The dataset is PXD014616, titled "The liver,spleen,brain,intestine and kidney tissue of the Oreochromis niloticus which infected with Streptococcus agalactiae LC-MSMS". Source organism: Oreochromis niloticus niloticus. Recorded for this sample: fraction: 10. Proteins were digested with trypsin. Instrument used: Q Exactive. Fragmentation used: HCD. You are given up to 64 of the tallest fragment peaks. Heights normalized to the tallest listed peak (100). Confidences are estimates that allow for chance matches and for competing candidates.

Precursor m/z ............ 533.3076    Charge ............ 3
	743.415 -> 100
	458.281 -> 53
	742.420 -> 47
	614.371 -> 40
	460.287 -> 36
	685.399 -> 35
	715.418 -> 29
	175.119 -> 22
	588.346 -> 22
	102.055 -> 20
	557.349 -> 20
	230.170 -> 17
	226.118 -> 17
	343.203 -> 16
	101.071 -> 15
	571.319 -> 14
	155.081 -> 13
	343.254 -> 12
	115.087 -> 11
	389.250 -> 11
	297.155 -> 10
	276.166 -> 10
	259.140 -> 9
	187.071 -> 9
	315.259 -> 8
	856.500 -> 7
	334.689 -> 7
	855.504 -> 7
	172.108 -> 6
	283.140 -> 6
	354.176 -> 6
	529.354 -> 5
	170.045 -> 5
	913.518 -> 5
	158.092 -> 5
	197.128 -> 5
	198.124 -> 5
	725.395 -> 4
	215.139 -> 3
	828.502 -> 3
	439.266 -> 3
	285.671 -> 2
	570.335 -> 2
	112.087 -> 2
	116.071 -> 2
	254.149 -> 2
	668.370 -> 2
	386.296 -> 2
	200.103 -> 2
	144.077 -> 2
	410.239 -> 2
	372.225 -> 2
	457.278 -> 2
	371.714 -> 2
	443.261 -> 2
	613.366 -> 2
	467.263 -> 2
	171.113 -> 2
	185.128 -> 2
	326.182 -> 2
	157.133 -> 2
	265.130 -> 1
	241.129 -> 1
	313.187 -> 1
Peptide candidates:
  [+229.1629]-IDVGEIGPQALTR (high)
Mods: a TMT 6/10/11-plex tag on the N-terminus; Error: -1.8 ppm; Share of listed intensity explained: 95%; Bonds covered: 12 of 12; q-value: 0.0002; Protein: Hemoglobin subunit epsilon 1 (HBE1, A0A669DNM1); Species: Oreochromis niloticus; Observed mass: 1596.901 Da; Order not shown by the fragments: none
Fragment matches: 175.119 y1, 276.166 y2, 389.250 y3, 460.287 y4, 588.346 y5, 685.399 y6, 343.203 y6^2, 742.420 y7, 371.714 y7^2, 855.504 y8, 343.254 b1, 458.281 b2, 557.349 b3, 614.371 b4, 743.415 b5, 856.500 b6, 913.518 b7, 158.092 y1-NH3, 259.140 y2-NH3, 372.225 y3-NH3, 443.261 y4-NH3, 570.335 y5-H2O, 571.319 y5-NH3, 285.671 y5-H2O^2, 668.370 y6-NH3, 334.689 y6-NH3^2, 725.395 b5-H2O, 315.259 a1, 529.354 a3, 715.418 a5, 828.502 a6, 155.081 int(GP), 157.133 int(AL-CO), 171.113 int(IG), 172.108 int(QA-CO), 185.128 int(AL), 187.071 int(GE), 197.128 int(LT-H2O), 198.124 int(PQ-CO), 200.103 int(QA), 215.139 int(LT), 226.118 int(PQ), 283.140 int(GPQ), 297.155 int(PQA), 313.187 int(QAL), 354.176 int(GPQA), 410.239 int(PQAL), 101.071 imm(Q), 102.055 imm(E), 112.087 imm(R-NH3), 230.170 cleaved tag